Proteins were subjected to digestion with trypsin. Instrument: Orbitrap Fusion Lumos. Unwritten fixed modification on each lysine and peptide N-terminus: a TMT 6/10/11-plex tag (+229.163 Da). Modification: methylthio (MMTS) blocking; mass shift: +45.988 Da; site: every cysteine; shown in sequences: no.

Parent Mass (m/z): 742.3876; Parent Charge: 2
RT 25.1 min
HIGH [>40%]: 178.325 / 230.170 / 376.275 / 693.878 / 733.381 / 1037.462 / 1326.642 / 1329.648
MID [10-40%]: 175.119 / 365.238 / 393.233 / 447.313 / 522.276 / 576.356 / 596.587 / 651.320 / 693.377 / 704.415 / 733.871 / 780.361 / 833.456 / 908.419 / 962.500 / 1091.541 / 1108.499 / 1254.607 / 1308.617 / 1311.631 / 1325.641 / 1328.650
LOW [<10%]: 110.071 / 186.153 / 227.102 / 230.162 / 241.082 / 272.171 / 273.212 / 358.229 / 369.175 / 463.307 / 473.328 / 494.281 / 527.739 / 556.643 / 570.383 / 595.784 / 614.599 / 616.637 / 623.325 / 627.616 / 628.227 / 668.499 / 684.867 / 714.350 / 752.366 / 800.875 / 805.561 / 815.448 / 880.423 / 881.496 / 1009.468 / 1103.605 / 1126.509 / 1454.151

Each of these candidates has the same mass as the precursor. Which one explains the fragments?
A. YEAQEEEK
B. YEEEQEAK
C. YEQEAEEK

B, i.e. YEEEQEAK.

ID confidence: 0.99
Peak assignments: cleaved tag (230.170) | parent-18^2 (733.381) | b6 (1037.462) | y1 (376.275) | b4 (780.361) | b2 (522.276) | y2 (447.313) | y7 (1091.541) | b7 (1108.499) | y3 (576.356) | b3 (651.320) | y4 (704.415) | y6 (962.500) | y5 (833.456) | b1 (393.233) | b5 (908.419) | a1 (365.238) | parent-17^2 (733.871) | a4 (752.366) | a6 (1009.468) | a3 (623.325) | y5-18 (815.448) | a2 (494.281) | a5 (880.423)